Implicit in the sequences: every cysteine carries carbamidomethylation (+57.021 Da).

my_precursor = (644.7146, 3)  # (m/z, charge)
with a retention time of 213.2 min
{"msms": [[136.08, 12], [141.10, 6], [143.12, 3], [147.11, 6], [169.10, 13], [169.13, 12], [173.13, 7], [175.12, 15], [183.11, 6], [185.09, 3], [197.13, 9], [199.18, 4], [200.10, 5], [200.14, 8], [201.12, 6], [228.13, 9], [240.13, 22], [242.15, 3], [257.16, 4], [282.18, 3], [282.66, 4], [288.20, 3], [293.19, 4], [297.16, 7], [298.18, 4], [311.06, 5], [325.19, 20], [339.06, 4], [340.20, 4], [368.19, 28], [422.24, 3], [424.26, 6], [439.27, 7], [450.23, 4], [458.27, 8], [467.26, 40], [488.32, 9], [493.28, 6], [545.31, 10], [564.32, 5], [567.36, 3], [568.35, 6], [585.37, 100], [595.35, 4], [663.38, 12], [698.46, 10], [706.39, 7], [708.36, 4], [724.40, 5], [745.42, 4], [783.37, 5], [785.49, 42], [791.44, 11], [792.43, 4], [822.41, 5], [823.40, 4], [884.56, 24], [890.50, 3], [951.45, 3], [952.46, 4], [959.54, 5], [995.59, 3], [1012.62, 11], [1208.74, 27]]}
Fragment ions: [(141.10, "PA-CO internal"), (169.10, "PA internal"), (169.13, "VP-CO internal"), (173.13, "SI-CO internal"), (175.12, "y1"), (183.11, "SI-H2O internal"), (185.09, "PS internal"), (197.13, "VP internal"), (200.10, "AQ internal"), (200.14, "QV-CO internal"), (201.12, "SI internal"), (228.13, "QV internal"), (240.13, "b3-H2O"), (282.18, "IPA internal"), (288.20, "y2"), (293.19, "y5²⁺"), (298.18, "SIP internal"), (325.19, "QVP internal"), (368.19, "PAAQ internal"), (467.26, "PAAQV internal"), (488.32, "y4"), (564.32, "PAAQVP internal"), (568.35, "y5-NH3"), (585.37, "y5"), (698.46, "y6"), (706.39, "b8-H2O"), (724.40, "b8"), (785.49, "y7"), (884.56, "y8"), (995.59, "y9-NH3"), (1012.62, "y9"), (1208.74, "y11")]
Plausible peptides:
* GSIPAAQVPVQVSIPSLIR 0.99
Monoisotopic mass: 1931.1204 Da
Precursor mass error: +0.8 ppm
From protein: Zinc finger protein 318 (ZNF318, Q5VUA4)
Residues: 854-872
Protein's organism: Homo sapiens
Order not shown by the fragments: G1-V8, P9-V10, S16-L17

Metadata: The material is from Homo sapiens. Experimental condition: material: cell line; strain: OVSAHO. The sample was digested using trypsin. Fragmentation by HCD.